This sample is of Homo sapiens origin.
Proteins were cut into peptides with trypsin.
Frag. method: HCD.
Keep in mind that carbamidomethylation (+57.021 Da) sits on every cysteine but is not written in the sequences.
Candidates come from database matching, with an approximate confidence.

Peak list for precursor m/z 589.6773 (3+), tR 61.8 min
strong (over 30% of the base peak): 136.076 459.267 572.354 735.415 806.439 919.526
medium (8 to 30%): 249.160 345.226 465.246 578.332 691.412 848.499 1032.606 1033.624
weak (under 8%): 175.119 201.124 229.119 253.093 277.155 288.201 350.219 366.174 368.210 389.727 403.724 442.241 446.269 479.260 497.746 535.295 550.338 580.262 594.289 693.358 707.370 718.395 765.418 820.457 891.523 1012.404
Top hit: LVHDIIDLIYLNGLR
Conf.: 99%
PTMs: none; Molecular formula: C82H135N21O22; Calculated mass: 1766.0091 Da; Error: +0.6 ppm; Explained intensity: 91%; Backbone bonds with an ion: 12 of 14; From protein: Probable tubulin polyglutamylase TTLL2 (TTLL2, Q9BWV7); Position in protein: 407-421; Taxon: Homo sapiens; Residues the ladder does not order: L1-H3
Peak assignments:
m/z 136.076: imm Y
m/z 175.119: y1
m/z 201.124: int DI-CO
m/z 229.119: int DI
m/z 249.160: int IY-CO
m/z 253.093: int HD
m/z 277.155: int IY
m/z 288.201: y2
m/z 345.226: y3
m/z 350.219: b3
m/z 368.210: y6++
m/z 403.724: b7++
m/z 442.241: y4-NH3
m/z 459.267: y4
m/z 465.246: b4
m/z 479.260: int HDII
m/z 550.338: a5
m/z 572.354: y5
m/z 578.332: b5
m/z 691.412: b6
m/z 718.395: y6-NH3
m/z 735.415: y6
m/z 806.439: b7
m/z 848.499: y7
m/z 919.526: b8
m/z 1032.606: b9